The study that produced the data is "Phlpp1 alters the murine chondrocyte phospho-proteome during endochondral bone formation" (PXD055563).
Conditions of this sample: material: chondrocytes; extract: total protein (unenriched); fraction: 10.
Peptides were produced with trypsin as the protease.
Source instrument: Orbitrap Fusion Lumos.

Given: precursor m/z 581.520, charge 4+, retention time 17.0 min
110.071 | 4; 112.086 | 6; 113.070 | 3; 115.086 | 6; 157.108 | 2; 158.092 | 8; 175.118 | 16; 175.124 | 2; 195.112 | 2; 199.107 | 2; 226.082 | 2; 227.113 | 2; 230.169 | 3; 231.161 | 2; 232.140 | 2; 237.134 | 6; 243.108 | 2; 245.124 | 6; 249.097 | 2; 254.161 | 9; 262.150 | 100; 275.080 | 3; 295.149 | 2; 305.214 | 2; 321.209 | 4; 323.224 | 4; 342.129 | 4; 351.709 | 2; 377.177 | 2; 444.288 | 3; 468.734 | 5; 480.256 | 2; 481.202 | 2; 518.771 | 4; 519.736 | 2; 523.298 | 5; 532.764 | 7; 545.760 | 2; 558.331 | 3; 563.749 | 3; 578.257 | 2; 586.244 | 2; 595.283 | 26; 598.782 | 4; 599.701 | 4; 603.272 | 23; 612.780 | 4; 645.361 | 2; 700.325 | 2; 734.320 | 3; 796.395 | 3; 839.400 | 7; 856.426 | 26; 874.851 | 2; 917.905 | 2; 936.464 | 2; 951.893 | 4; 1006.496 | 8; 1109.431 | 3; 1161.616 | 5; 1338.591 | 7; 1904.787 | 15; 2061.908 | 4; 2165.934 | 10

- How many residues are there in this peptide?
  Its length is 16 residues.

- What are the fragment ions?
  y1 +R	175.118
y2 +S	262.150
y3 +D	377.177
y5 +PE	603.272
y7 +PR	856.426
y14²⁺	874.851
b1²⁺ +[TMTpro]-R	231.161
b5	936.464
b5²⁺	468.734
b6²⁺ +Q	532.764
b7²⁺ +C[Carbamidomethyl]	612.780
b8 +N	1338.591
b9²⁺ +E	734.320
b14	2061.908
y1-H2O	157.108
y1-NH3	158.092
y2-NH3	245.124
y5-NH3	586.244
y7-NH3	839.400
b2-NH3	558.331
b3-NH3	645.361
NQ internal	243.108
PR internal	254.161
C[Carbamidomethyl]N internal	275.080
PED internal	342.129
EPRP internal	480.256
PRPED internal	595.283
imm R-NH3	112.086
intact tag	305.214

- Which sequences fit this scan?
  [TMTpro]-RNSC[Carbamidomethyl]NQC[Carbamidomethyl]NEPRPEDSR
Assignment confidence: 0.99